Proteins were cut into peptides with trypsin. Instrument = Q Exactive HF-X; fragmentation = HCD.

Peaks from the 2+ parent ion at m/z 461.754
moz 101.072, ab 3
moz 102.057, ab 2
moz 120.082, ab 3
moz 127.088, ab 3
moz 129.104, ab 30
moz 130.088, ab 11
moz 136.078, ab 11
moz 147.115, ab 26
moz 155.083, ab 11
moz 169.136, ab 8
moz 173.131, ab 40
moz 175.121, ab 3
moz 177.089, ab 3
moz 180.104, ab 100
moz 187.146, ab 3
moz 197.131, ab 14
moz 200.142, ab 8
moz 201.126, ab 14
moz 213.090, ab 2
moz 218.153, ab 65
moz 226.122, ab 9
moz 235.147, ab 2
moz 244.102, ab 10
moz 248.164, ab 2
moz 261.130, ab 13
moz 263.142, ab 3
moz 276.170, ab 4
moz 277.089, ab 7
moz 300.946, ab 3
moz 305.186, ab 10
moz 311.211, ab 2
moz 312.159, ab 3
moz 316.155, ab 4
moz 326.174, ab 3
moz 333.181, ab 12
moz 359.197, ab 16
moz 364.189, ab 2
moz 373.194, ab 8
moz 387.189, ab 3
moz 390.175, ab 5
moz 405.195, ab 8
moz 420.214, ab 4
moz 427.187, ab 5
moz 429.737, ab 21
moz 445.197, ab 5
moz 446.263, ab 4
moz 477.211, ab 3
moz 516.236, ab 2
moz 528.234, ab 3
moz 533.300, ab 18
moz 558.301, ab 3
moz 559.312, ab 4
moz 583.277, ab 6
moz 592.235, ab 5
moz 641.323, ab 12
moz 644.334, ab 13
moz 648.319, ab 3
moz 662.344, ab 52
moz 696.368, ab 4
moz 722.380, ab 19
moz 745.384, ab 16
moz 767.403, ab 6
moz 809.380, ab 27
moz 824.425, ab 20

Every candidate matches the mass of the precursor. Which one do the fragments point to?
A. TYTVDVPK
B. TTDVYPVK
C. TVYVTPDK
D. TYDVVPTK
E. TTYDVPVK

Answer: C

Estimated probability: 95%
Ion assignments: y1-H2O 129.104, y1-NH3 130.088, Imm-Y 136.078, y1 147.115, a2 173.131, b2 201.126, y3 359.197, b3 364.189, y5 559.312, y6 722.380
Likely interfering peptide: LM(+15.99)ESLDAK (2+), giving y2 218.153, b2 261.130, y3 333.181, b3 390.175, y4 446.263, b4 477.211, y5 533.300, y6 662.344, y7 809.380